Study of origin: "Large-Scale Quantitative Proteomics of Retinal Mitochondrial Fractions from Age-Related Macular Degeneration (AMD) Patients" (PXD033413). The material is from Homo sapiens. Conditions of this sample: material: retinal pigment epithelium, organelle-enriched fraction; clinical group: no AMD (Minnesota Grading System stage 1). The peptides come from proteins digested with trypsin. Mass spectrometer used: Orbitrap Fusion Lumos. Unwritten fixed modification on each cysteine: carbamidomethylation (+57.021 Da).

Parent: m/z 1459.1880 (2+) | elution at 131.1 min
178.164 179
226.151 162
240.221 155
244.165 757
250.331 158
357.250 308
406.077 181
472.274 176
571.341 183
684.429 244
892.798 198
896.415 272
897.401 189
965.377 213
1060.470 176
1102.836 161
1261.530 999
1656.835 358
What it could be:
#1 (pyro)-QGKPQSATDYSDPDNVDDGLFIVDIPK, good
PTMs: cyclisation to pyroglutamate on the N-terminus | Chemical formula: C128H193N31O47 | Calculated mass: 2916.3665 Da | Cleavages seen: 7 of 26 | Species: Homo sapiens | Measured neutral mass: 2916.361 Da | Residues the ladder does not order: Q1-D9, Y10-D12, P13-F21, P26-K27
Fragment annotation: 244.165 -> y2, 357.250 -> y3, 472.274 -> y4, 571.341 -> y5, 684.429 -> y6, 896.415 -> b9, 1060.470 -> y19-NH3++, 1261.530 -> b12, 1656.835 -> y15